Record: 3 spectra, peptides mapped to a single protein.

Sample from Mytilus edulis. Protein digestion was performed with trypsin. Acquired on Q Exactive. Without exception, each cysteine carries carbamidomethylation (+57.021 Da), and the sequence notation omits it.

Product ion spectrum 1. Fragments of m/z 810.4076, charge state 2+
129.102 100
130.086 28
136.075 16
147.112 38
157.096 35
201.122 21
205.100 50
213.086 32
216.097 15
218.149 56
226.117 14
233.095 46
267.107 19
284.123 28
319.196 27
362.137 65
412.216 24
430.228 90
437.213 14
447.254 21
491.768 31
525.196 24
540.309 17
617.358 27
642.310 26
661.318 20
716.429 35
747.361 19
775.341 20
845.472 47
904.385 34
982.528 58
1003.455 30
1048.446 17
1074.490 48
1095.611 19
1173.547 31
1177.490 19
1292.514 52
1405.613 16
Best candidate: TMEYLHEVAVQTAK
Certainty: almost certain
Fragment matches:
* 147.11 = y1
* 218.15 = y2
* 319.20 = y3
* 447.25 = y4
* 617.36 = y6
* 716.43 = y7
* 845.47 = y8
* 982.53 = y9
* 491.77 = y9++
* 1095.61 = y10
* 233.10 = b2
* 362.14 = b3
* 525.20 = b4
* 775.34 = b6
* 904.39 = b7
* 1003.46 = b8
* 1074.49 = b9
* 1173.55 = b10
* 129.10 = y1-H2O
* 130.09 = y1-NH3
* 201.12 = y2-NH3
* 430.23 = y4-NH3
* 642.31 = b11-H2O++
* 205.10 = a2
* 267.11 = int HE
* 437.21 = int HEVA
* 136.08 = immonium Y

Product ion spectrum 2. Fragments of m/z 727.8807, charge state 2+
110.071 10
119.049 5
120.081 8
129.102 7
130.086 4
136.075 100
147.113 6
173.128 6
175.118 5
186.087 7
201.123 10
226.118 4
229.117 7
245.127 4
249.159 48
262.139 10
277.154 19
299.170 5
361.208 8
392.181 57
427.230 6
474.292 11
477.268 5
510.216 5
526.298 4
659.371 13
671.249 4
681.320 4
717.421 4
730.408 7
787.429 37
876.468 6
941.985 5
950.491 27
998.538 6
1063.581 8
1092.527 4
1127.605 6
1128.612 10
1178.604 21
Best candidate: YLDLYGAGQLVDK
Certainty: almost certain
Fragment matches:
* 147.11 = y1
* 262.14 = y2
* 361.21 = y3
* 474.29 = y4
* 659.37 = y6
* 730.41 = y7
* 787.43 = y8
* 950.49 = y9
* 1063.58 = y10
* 1178.60 = y11
* 277.15 = b2
* 392.18 = b3
* 129.10 = y1-H2O
* 130.09 = y1-NH3
* 249.16 = a2
* 186.09 = int GQ
* 201.12 = int LD-CO
* 229.12 = int LD
* 299.17 = int GQL
* 136.08 = immonium Y

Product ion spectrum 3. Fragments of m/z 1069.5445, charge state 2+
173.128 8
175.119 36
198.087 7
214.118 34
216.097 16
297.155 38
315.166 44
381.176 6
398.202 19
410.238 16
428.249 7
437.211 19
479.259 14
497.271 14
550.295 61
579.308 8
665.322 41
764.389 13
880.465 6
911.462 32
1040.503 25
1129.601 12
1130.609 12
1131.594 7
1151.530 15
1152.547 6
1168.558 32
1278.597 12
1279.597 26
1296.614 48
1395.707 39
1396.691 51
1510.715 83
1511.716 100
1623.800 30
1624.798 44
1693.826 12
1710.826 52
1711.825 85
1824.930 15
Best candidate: VNTLSIDVQQEFVDLFDR
Certainty: almost certain
Fragment matches:
* 175.12 = y1
* 437.21 = y3
* 550.30 = y4
* 665.32 = y5
* 764.39 = y6
* 911.46 = y7
* 1040.50 = y8
* 1168.56 = y9
* 1296.61 = y10
* 1510.72 = y12
* 1623.80 = y13
* 1710.83 = y14
* 214.12 = b2
* 315.17 = b3
* 428.25 = b4
* 1151.53 = y9-NH3
* 1278.60 = y10-H2O
* 1279.60 = y10-NH3
* 297.16 = b3-H2O
* 410.24 = b4-H2O
* 497.27 = b5-H2O
* 198.09 = int NT-H2O
* 216.10 = int NT
* 1511.72 = y12 13C
* 1624.80 = y13 13C
* 1711.83 = y14 13C

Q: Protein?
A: enoyl-CoA hydratase (MEDL_21747, A0A8S3RDS9).

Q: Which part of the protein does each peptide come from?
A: VNTLSIDVQQEFVDLFDR (60-77), TMEYLHEVAVQTAK (235-248), YLDLYGAGQLVDK (678-690).

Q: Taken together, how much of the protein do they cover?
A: Of 722 residues, they cover 45 (6%).